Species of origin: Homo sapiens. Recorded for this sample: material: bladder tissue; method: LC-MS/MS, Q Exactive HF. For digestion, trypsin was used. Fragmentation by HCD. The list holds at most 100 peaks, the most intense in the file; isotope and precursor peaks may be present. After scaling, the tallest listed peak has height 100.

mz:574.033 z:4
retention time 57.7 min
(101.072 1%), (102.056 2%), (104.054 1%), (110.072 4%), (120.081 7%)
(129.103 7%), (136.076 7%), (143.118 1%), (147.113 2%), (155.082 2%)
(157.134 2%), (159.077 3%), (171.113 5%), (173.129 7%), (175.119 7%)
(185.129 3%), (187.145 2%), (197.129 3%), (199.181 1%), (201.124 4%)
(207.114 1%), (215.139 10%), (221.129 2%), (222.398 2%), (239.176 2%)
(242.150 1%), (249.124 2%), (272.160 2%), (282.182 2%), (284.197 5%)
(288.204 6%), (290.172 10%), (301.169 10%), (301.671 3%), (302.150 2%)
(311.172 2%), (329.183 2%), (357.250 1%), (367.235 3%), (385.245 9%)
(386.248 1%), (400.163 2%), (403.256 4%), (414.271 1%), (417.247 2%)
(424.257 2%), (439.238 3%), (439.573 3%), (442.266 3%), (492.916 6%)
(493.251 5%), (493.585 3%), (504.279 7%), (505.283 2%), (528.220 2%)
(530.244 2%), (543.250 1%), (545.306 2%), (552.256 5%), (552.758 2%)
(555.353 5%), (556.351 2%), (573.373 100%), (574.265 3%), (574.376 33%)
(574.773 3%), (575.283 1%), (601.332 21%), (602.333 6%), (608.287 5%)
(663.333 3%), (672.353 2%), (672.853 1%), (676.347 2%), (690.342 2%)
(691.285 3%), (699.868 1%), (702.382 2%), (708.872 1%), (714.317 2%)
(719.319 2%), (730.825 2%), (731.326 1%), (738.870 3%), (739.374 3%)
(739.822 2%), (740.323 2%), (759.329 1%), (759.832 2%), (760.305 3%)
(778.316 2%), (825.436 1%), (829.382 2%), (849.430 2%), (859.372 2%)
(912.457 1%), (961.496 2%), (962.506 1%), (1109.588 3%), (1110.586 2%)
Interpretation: N[Deamidated]FHQYSVEGGKETLTPSELR [near certain]
Modifications: deamidation on N1
Formula: C100H153N27O35
Share of listed intensity explained: 24%
Bond coverage: 11 of 19
Taxon: Homo sapiens
Measured neutral mass: 2292.103 Da
Order taken from the database: N1-H3, E8-L14
Explained peaks: y5 (601.33), y5++ (301.17), imm(F) (120.08), y1 (175.12), y4 (504.28), imm(Y) (136.08), y5 M+1 (602.33), y2 (288.20), imm(H) (110.07), y5++ M+1 (301.67), b6-H2O (760.31), b5 (691.29), b7-H2O (859.37), b6 (778.32), b4 (528.22), imm(E) (102.06), y6 (702.38), b3 (400.16), y3 (417.25), y4 M+1 (505.28), b13-H2O++ (730.83), y13-H2O++ (699.87), y13++ (708.87), b13-H2O++ M+1 (731.33), imm(Q) (101.07)